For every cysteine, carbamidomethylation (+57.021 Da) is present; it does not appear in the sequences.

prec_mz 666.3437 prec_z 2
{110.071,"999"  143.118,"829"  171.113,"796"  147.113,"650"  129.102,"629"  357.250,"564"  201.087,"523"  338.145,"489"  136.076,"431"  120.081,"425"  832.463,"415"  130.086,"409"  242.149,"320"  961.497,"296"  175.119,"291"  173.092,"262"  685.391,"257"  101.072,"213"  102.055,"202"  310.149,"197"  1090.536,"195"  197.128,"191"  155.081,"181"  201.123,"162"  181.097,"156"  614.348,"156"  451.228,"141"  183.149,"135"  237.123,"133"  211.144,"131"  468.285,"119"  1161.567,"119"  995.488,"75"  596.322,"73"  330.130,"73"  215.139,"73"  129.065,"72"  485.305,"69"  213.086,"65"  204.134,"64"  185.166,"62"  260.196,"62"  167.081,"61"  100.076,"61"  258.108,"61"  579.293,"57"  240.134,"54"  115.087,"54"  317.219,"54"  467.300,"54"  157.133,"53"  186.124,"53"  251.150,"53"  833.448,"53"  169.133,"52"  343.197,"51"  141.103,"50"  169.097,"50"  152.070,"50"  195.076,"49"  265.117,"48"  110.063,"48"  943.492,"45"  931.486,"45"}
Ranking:
1. GLAEEFAEQPIK | 0.99
Modified residues: none; Molecular formula: C60H94N14O20; Precursor mass error: -3.0 ppm; Matched intensity: 63%; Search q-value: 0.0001; Source protein: Hypoxia up-regulated protein 1 (HYOU1, H0YP50)
Explained peaks:
{110.071,"999"(unknown)  143.118,"829"(a2)  171.113,"796"(b2)  147.113,"650"(y1)  129.102,"629"(y1-H2O)  357.250,"564"(y3)  201.087,"523"(AE internal)  338.145,"489"(unknown)  136.076,"431"(unknown)  120.081,"425"(imm F)  832.463,"415"(y7)  130.086,"409"(y1-NH3)  242.149,"320"(b3)  961.497,"296"(y8)  175.119,"291"(unknown)  173.092,"262"(AE-CO internal)  685.391,"257"(y6)  101.072,"213"(imm Q)  102.055,"202"(imm E)  310.149,"197"(unknown)  1090.536,"195"(y9)  197.128,"191"(unknown)  155.081,"181"(unknown)  201.123,"162"(unknown)  181.097,"156"(unknown)  614.348,"156"(y5)  451.228,"141"(unknown)  183.149,"135"(PI-CO internal)  237.123,"133"(unknown)  211.144,"131"(PI internal)  468.285,"119"(y4-NH3)  1161.567,"119"(y10)  995.488,"75"(unknown)  596.322,"73"(unknown)  330.130,"73"(AEE internal)  215.139,"73"(unknown)  129.065,"72"(unknown)  485.305,"69"(y4)  213.086,"65"(unknown)  204.134,"64"(unknown)  185.166,"62"(unknown)  260.196,"62"(y2)  167.081,"61"(unknown)  100.076,"61"(unknown)  258.108,"61"(EQ internal)  579.293,"57"(unknown)  240.134,"54"(unknown)  115.087,"54"(unknown)  317.219,"54"(unknown)  467.300,"54"(y4-H2O)  157.133,"53"(unknown)  186.124,"53"(unknown)  251.150,"53"(unknown)  833.448,"53"(unknown)  169.133,"52"(unknown)  343.197,"51"(y6^2)  141.103,"50"(unknown)  169.097,"50"(unknown)  152.070,"50"(unknown)  195.076,"49"(unknown)  265.117,"48"(unknown)  110.063,"48"(unknown)  943.492,"45"(y8-H2O)  931.486,"45"(unknown)}

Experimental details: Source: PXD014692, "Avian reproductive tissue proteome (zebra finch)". The biological source of the sample is Taeniopygia guttata. Experimental condition: run type: fraction series; extract: RIPA buffer protein extract, SDS-PAGE in-gel tryptic digest. Digestion: trypsin. Spectra were recorded on Q Exactive using HCD fragmentation.